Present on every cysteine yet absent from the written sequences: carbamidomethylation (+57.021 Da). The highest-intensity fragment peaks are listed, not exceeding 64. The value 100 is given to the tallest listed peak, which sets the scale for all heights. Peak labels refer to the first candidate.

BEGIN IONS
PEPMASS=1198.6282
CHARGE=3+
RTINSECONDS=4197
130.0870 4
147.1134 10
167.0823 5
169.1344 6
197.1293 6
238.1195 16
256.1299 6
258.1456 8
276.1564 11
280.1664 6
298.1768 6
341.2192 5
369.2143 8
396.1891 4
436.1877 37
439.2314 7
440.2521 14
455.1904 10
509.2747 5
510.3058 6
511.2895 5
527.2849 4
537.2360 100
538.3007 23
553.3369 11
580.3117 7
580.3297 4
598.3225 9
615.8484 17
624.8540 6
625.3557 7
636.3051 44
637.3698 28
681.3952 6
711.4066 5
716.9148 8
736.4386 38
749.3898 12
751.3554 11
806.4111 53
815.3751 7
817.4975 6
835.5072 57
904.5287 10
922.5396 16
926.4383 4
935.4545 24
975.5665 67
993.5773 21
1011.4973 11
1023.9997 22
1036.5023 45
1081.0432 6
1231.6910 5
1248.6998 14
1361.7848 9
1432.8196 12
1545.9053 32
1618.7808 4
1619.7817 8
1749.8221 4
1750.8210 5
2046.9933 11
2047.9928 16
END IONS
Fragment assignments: 147.1134: y1 +K, 276.1564: y2 +E, 436.1877: y3 +C, 537.2360: y4 +T, 636.3051: y5 +V, 749.3898: y6 +L, 806.4111: y7 +G, 935.4545: y8 +E, 1036.5023: y9 +T, 130.0870: y1-17, 258.1456: y2-18, 238.1195: int. SAP-18, 256.1299: int. SAP, 280.1664: int. PVT-18, 298.1768: int. PVT, 369.2143: int. PSAI, 439.2314: int. TVTH, 440.2521: int. PSAIA, 553.3369: int. PSAIAL
What it could be:
  (ac)-DGNKTVTHVVVVSAPSAIALPVTMKTEGLVTCEK [fairly confident]
Modified residues: acetylation on the N-terminus; Elemental formula: C156H265N41O51S2; Theoretical neutral mass: 3592.8845 Da; Precursor mass error: -6.0 ppm; Bonds covered: 9 of 33; From protein: ETS-related transcription factor Elf-2 (ELF2, Q15723); Order taken from the database: D1-K25

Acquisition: The origin of the sample is Homo sapiens. The sample: strain: U2OS; material: cells; method: Q Exactive HF; fraction: F3. Dissociation method: HCD.